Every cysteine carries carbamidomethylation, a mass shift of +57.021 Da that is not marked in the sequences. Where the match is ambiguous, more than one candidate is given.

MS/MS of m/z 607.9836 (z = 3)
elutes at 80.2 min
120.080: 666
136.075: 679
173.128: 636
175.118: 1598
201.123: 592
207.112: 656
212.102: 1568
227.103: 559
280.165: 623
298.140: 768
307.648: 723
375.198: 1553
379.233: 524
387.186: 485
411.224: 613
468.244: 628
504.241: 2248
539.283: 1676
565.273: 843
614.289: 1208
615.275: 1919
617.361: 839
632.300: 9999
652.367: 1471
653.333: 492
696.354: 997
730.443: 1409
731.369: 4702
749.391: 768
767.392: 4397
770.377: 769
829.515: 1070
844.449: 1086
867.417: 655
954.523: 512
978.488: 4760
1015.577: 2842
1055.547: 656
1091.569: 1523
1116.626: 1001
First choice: APEIQIDPNLVQEAER, probability 99%
Mods: none
Precursor mass error: +1.2 ppm
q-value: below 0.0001
Neutral mass: 1820.929 Da
Stretches of unproven order: A1-E3, P8-N9, A14-E15
Peaks accounted for:
y(1): 175.12
y(3): 375.20
y(4): 504.24
y(5): 632.30
y(6): 731.37
y(7): 844.45
y(9): 1055.55
b(3): 298.14
b(4): 411.22
b(5): 539.28
b(6): 652.37
b(7): 767.39
b(9): 978.49
b(10): 1091.57
y(5)-H2O: 614.29
y(5)-NH3: 615.28
y(5)-H2O^2: 307.65
int PN: 212.10
int PE: 227.10
int PEIQ: 468.24
int PEIQID: 696.35

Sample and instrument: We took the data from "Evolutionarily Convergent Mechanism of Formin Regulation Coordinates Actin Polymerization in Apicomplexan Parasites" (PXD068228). The sample was sourced from Toxoplasma gondii ME49. Cleavage enzyme: trypsin. Instrument for these spectra: Orbitrap Eclipse.